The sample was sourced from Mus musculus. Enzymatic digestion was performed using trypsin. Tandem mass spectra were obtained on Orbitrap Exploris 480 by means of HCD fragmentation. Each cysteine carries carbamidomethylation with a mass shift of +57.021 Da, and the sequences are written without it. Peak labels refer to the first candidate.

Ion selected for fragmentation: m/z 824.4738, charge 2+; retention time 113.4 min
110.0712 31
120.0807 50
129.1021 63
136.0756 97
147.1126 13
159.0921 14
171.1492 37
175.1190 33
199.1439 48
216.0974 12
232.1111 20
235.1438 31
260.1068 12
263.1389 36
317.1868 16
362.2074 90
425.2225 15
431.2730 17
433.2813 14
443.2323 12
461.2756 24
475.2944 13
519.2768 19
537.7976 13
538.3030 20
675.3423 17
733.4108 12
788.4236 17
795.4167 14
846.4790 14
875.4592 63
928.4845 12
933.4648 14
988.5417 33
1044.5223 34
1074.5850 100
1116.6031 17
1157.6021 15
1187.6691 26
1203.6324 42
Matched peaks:
y1 147.1126
y4 519.2768
y6 733.4108
y9 1074.5850
y9^2 537.7976
y10 1187.6691
b2 199.1439
b3 362.2074
b4 461.2756
y1-H2O 129.1021
a2 171.1492
a4 433.2813
internal-VY-CO 235.1438
internal-VY 263.1389
internal-PMLT 443.2323
internal-VYVL 475.2944
immonium Y 136.0756
ID: VVYVLPMLTIKEDK (0.99)
PTMs: none; Chemical formula: C77H130N16O21S; Mass error: +0.8 ppm; Share of listed intensity explained: 55%; Backbone bonds with an ion: 7 of 13; Protein match: Leucine--tRNA ligase, cytoplasmic (Lars1, Q8BMJ2); Residues: 373-386; Species: Mus musculus